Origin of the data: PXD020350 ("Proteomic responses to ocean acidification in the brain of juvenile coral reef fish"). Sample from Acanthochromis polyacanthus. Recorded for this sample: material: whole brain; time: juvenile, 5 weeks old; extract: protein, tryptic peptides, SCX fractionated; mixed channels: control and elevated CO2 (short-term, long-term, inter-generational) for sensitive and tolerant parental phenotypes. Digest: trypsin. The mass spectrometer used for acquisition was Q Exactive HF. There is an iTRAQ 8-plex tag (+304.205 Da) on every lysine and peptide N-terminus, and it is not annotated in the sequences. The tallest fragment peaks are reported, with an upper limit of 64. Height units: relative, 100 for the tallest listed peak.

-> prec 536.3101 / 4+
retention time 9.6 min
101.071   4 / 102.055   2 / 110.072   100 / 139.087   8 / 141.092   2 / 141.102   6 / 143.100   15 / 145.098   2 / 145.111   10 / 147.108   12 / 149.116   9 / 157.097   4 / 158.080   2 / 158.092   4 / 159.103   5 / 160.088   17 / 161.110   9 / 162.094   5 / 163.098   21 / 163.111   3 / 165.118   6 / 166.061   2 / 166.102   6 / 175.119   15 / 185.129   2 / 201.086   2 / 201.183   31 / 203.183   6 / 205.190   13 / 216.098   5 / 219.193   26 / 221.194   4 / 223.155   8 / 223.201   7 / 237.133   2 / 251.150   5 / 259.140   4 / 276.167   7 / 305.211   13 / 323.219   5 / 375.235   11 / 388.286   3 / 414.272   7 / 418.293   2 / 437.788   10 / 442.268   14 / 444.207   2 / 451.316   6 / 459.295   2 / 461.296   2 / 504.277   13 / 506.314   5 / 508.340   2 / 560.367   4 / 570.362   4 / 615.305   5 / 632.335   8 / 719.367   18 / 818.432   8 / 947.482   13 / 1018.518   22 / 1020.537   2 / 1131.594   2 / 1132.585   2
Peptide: HKHIAEVSQEVTR (prob. 99%)
Calculated mass: 2141.2167 Da
Error: -2.5 ppm
Fragment ions:
imm(Q): 101.071
imm(E): 102.055
imm(H): 110.072
y1-NH3: 158.092
y1: 175.119
internal IA: 185.129
internal AE: 201.086
internal SQ: 216.098
internal HI-CO: 223.155
internal HI: 251.150
y2-NH3: 259.140
y2: 276.167
tag ion: 305.211
y3: 375.235
a1: 414.272
b2++: 437.788
b1: 442.268
internal EVSQ: 444.207
y4: 504.277
b3++: 506.314
internal KH: 570.362
y5-NH3: 615.305
y5: 632.335
y6: 719.367
y7: 818.432
y8: 947.482
y9: 1018.518
y10: 1131.594